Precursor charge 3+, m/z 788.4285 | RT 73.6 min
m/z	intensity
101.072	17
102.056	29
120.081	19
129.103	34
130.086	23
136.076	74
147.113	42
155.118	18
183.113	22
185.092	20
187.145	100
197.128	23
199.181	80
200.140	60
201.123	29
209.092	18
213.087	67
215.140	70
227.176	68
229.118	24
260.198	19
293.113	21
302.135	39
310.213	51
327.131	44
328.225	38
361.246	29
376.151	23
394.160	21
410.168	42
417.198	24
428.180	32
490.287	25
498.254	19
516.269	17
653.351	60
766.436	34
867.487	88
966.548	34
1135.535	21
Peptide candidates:
1. ILTLSDVVEPDNTVTLYETIK (secure)
Mods: none
Molecular formula: C106H175N23O37
Calculated mass: 2362.2519 Da
Bond coverage: 10 of 20
Precursor neutral mass: 2362.264 Da
Fragment assignments:
102.056,imm(E)
129.103,y1-H2O
130.086,y1-NH3
136.076,imm(Y)
147.113,y1
183.113,internal LS-H2O
185.092,internal PD-CO
187.145,internal LT-CO
197.128,internal LT-H2O
199.181,a2
201.123,internal LS
213.087,internal PD
215.140,internal LT
227.176,b2
229.118,internal VE
260.198,y2
293.113,internal YE
302.135,internal SDV
310.213,b3-H2O
327.131,internal PDN
328.225,b3
361.246,y3
376.151,internal YET-H2O
394.160,internal YET
417.198,internal TLSD
428.180,internal PDNT
490.287,y4
653.351,y5
766.436,y6
867.487,y7
966.548,y8

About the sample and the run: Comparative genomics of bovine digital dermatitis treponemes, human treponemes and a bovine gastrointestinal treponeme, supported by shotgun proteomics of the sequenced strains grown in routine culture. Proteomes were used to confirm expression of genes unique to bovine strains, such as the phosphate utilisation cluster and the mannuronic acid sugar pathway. Experimental condition: material: cell pellet. The peptides result from digestion with trypsin. Tandem mass spectra were obtained on Q Exactive.